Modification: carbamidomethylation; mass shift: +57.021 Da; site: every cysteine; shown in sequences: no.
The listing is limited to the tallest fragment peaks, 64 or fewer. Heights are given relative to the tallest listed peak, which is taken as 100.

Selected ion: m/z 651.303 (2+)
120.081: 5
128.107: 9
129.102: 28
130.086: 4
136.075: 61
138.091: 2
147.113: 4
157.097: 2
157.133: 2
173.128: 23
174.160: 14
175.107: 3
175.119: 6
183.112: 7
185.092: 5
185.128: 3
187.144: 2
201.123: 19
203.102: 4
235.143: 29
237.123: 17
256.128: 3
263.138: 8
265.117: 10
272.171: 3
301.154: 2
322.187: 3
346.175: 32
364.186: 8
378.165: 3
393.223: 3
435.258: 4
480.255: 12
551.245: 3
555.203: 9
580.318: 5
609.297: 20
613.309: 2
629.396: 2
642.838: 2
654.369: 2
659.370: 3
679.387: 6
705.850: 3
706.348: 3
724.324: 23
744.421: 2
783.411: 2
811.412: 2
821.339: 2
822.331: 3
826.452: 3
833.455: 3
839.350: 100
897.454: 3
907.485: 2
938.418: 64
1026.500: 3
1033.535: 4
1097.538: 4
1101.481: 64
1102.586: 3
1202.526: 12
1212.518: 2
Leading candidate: VTYVDDESAFR [99%]
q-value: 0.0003 | Species: Candida albicans
Fragment assignments:
120.081: 5 imm F
128.107: 9 n/a
129.102: 28 n/a
130.086: 4 n/a
136.075: 61 imm Y
138.091: 2 n/a
147.113: 4 n/a
157.097: 2 n/a
157.133: 2 n/a
173.128: 23 a2
174.160: 14 n/a
175.107: 3 n/a
175.119: 6 y1
183.112: 7 b2-18
185.092: 5 n/a
185.128: 3 n/a
187.144: 2 n/a
201.123: 19 b2
203.102: 4 n/a
235.143: 29 internal-YV-28
237.123: 17 internal-TY-28
256.128: 3 n/a
263.138: 8 internal-YV
265.117: 10 internal-TY
272.171: 3 n/a
301.154: 2 n/a
322.187: 3 y2
346.175: 32 b3-18
364.186: 8 b3
378.165: 3 internal-YVD
393.223: 3 y3
435.258: 4 n/a
480.255: 12 y4
551.245: 3 y9^2+
555.203: 9 n/a
580.318: 5 n/a
609.297: 20 y5
613.309: 2 n/a
629.396: 2 n/a
642.838: 2 n/a
654.369: 2 n/a
659.370: 3 n/a
679.387: 6 n/a
705.850: 3 n/a
706.348: 3 n/a
724.324: 23 y6
744.421: 2 n/a
783.411: 2 n/a
811.412: 2 n/a
821.339: 2 y7-18
822.331: 3 y7-17
826.452: 3 n/a
833.455: 3 n/a
839.350: 100 y7
897.454: 3 n/a
907.485: 2 n/a
938.418: 64 y8
1026.500: 3 n/a
1033.535: 4 n/a
1097.538: 4 n/a
1101.481: 64 y9
1102.586: 3 n/a
1202.526: 12 y10
1212.518: 2 n/a

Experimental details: The sample is from Candida albicans. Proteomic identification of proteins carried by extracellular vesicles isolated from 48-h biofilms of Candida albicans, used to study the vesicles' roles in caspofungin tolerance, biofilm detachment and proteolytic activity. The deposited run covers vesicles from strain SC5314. Experimental condition: strain: SC5314; material: biofilm-derived extracellular vesicles; medium: RPMI 1640 with HEPES; time: 48 h biofilm growth. Digestion of the proteins employed trypsin. Tandem mass spectra were obtained on Q Exactive HF.